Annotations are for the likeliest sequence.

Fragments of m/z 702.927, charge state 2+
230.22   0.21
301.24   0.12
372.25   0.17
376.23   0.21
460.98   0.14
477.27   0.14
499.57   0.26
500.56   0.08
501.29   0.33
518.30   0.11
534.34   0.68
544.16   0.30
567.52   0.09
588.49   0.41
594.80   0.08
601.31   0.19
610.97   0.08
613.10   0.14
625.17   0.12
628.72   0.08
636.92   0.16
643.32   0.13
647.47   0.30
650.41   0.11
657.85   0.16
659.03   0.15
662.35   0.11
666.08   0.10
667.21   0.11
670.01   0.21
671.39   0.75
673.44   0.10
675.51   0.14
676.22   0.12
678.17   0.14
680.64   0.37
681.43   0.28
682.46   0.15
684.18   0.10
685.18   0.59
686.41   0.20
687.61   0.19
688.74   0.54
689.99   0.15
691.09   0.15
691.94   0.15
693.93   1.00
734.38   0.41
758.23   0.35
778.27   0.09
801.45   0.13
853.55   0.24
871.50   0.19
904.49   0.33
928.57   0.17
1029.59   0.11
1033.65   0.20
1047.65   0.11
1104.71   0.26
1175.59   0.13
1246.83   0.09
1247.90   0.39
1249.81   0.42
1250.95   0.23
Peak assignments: 301.24 b1+, 372.25 b2+, 376.23 y1+, 477.27 y2+, 501.29 b3+, 534.34 y3+, 647.47 y4+, 671.39 b4+, 693.93 p-H2O++, 734.38 y5+, 853.55 b6-H2O+, 871.50 b6+, 904.49 y6+, 928.57 b7+, 1029.59 b8+, 1033.65 y7+, 1104.71 y8+
Top hit: [TMT6plex]-AAEK[Acetyl]SIGTK[TMT6plex], probability 99%
Modified residues: a TMT 6/10/11-plex tag on the N-terminus, acetylation on K4 and a TMT 6/10/11-plex tag on K9; Elemental formula: C56[13C]8H111N13[15N]2O19; Calculated mass: 1403.8390 Da; Bonds covered: 8 of 8; Species: Homo sapiens

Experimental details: The specimen is from Homo sapiens. Sample details: material: cells; health: high grade serous ovarian cancer; extract: acetyl-lysine peptide enrichment (acetylome); multiplexed conditions: cell line pairs (platinum-sensitive and resistant), carboplatin 8 h, 24 h or vehicle, plus bridge channel. The proteins underwent trypsin digestion. Note that the data were acquired on Orbitrap Fusion with CID fragmentation. Expect fragment mass errors of up to 0.5 m/z.